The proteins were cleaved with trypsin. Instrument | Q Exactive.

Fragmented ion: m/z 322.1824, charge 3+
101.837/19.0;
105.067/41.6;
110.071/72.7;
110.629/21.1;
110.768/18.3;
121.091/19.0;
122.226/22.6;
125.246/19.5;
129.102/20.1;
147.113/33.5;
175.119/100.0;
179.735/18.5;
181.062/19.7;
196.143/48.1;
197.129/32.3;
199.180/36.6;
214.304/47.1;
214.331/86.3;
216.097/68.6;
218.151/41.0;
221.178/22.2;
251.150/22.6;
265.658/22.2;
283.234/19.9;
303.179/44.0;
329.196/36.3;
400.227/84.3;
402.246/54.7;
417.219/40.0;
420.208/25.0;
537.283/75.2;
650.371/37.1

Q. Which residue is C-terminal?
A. Arginine, written R.

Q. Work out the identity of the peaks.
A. 175.119 = y1 +R, 329.196 = y3 +GP, 400.227 = y4 +A, 537.283 = y5 +H, 650.371 = y6 +L, 110.071 = immonium H

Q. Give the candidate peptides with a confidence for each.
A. VSQLHAGPR
Match confidence: high